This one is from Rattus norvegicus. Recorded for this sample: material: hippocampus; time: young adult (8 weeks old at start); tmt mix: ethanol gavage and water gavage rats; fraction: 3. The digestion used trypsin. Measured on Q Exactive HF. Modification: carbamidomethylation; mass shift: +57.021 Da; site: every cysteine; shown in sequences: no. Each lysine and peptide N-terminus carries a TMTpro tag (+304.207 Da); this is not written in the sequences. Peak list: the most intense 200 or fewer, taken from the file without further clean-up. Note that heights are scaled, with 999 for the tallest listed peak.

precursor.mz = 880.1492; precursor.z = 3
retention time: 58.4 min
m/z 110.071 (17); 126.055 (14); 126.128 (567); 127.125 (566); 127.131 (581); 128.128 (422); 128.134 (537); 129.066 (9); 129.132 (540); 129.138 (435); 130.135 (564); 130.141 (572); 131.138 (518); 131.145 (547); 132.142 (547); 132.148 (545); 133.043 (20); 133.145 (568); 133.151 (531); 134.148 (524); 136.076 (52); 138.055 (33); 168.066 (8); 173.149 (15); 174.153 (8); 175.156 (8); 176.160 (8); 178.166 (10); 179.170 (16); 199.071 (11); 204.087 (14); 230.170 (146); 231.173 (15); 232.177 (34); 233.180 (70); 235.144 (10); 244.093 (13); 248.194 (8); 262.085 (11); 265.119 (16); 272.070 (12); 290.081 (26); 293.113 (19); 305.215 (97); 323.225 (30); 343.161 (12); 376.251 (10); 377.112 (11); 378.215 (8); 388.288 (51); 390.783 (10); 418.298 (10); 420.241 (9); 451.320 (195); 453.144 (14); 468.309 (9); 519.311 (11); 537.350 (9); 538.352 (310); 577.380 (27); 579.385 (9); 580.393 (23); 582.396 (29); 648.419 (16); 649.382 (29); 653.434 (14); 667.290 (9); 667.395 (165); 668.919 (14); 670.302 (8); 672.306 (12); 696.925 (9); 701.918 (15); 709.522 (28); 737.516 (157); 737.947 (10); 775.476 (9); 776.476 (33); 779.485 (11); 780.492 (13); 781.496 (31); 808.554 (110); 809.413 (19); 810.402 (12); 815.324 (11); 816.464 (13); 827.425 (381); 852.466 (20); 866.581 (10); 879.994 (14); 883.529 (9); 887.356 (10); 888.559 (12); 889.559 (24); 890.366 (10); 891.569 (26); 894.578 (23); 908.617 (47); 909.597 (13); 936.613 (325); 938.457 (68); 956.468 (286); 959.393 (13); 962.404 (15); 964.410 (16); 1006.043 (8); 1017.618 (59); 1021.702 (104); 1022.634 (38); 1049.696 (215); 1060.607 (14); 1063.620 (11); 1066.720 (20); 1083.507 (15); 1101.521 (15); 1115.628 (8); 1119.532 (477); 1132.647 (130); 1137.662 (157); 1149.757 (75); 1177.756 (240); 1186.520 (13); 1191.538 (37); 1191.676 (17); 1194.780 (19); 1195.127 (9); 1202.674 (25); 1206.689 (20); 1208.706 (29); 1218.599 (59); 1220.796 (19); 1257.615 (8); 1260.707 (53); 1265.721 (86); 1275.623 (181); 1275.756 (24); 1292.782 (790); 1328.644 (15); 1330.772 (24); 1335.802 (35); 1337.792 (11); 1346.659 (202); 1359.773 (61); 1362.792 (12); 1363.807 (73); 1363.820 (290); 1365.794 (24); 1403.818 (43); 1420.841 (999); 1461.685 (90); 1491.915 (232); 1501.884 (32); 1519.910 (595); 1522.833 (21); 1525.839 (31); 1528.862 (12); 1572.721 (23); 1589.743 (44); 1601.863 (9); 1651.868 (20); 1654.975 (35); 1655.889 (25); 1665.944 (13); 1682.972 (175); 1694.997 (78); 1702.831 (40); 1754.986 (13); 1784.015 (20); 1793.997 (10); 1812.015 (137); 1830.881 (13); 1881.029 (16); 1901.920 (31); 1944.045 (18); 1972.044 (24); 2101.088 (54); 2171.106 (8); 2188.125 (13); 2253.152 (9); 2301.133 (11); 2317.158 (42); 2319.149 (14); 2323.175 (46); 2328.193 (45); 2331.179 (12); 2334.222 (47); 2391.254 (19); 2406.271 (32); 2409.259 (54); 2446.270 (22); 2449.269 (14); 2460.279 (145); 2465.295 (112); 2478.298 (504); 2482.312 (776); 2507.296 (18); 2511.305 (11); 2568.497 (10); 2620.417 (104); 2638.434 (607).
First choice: KAQLQDAGVYECESK
How sure: 0.99
Matched intensity: 79%
From protein: Vascular cell adhesion protein 1 (Vcam1, P29534)
Protein positions: 657-671
Taxon: Rattus norvegicus
Neutral mass: 2637.426 Da
Order taken from the database: none
Peak labels:
ion	m/z
tag reporter	126.13
tag reporter	127.13
tag reporter	127.13
tag reporter	128.13
tag reporter	128.13
internal AG	129.07
tag reporter	129.13
tag reporter	129.14
tag reporter	130.14
tag reporter	130.14
tag reporter	131.14
tag reporter	131.15
tag reporter	132.14
tag reporter	132.15
imm(C(cam))	133.04
tag reporter	133.15
tag reporter	133.15
tag reporter	134.15
imm(Y)	136.08
internal QD	244.09
internal EC-CO	262.09
internal YE-CO	265.12
internal EC-H2O	272.07
internal EC	290.08
internal YE	293.11
tag ion	305.22
internal DAGV	343.16
internal CES	377.11
y(1)	451.32
internal YEC	453.14
y(2)	538.35
y(3)-H2O	649.38
y(3)	667.40
b(8)-H2O^2	701.92
a(1)	709.52
b(1)	737.52
b(2)	808.55
y(4)-H2O	809.41
y(4)-NH3	810.40
y(4)	827.43
a(3)	908.62
b(3)	936.61
y(5)-H2O	938.46
y(5)	956.47
a(4)	1021.70
b(4)	1049.70
y(6)-H2O	1101.52
y(6)	1119.53
a(5)	1149.76
b(5)	1177.76
y(7)	1218.60
y(8)-H2O	1257.62
y(8)	1275.62
b(6)-NH3	1275.76
b(6)	1292.78
y(9)-H2O	1328.64
y(9)	1346.66
b(7)	1363.82
b(8)-NH3	1403.82
b(8)	1420.84
y(10)	1461.69
a(9)	1491.92
b(9)	1519.91
y(11)-NH3	1572.72
y(11)	1589.74
a(10)	1654.98
b(10)-NH3	1665.94
b(10)	1682.97
y(12)	1702.83
a(11)	1784.02
b(11)-H2O	1794.00
b(11)	1812.02
y(13)	1830.88
y(14)	1901.92
a(12)	1944.05
b(12)	1972.04
b(13)	2101.09
b(14)-NH3	2171.11
b(14)	2188.13
precursor	2638.43